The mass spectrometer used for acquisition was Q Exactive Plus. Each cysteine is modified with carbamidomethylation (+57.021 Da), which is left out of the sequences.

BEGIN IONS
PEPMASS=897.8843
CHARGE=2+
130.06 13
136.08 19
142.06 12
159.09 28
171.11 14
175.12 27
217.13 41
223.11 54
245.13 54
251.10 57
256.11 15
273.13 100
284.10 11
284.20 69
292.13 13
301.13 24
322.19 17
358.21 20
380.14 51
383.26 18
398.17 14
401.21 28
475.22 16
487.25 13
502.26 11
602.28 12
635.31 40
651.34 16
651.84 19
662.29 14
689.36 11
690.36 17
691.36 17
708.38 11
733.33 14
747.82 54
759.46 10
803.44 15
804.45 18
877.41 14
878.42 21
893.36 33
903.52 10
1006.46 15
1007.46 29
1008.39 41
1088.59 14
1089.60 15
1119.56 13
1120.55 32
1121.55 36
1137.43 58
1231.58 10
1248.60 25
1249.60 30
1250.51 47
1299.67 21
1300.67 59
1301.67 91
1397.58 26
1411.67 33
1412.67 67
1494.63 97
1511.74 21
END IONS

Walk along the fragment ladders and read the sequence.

Taking the precursor at m/z 897.8843 with its charge of 2+, we get a neutral mass of 1793.754 Da.

y ladder as read from the C-terminus, with water plus a proton (19.018) as the base:
y1 175.12: +156.10 = R
y3 401.21: +226.09 = a gap that may be E + P (this step gives no order)
y4 502.26: +101.05 = T
y5 662.29: +160.03 = C(+57.02)
y6 733.33: +71.04 = A
y7 893.36: +160.03 = C(+57.02)
y8 1008.39: +115.03 = D
y9 1137.43: +129.04 = E
y10 1250.51: +113.08 = L/I
y11 1397.58: +147.07 = F
y12 1494.63: +97.05 = P
Last y ion to whole peptide (MH+): 300.13 = a gap that may be H + Y, or N + W (this step gives no order)

Putting the steps together: [300.13 Da]PFLEDCACT[226.09 Da]R. This is not a full sequence. L is written for L/I.

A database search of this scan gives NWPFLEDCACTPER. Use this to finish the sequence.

300.13: NW, 300.122 by calculation
226.09: PE, 226.095 by calculation
Calculated mass 1793.750 Da; observed 1793.754 Da.

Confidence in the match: very high, 99%
Annotated peaks: 159.09 is imm(W), 175.12 is y1, 273.13 is a2, 284.10 is b2-NH3, 301.13 is b2, 358.21 is int(PFL), 401.21 is y3, 487.25 is int(PFLE), 502.26 is y4, 602.28 is int(PFLED), 662.29 is y5, 733.33 is y6, 747.82 is y12^2, 893.36 is y7, 1008.39 is y8, 1137.43 is y9, 1250.51 is y10, 1397.58 is y11, 1494.63 is y12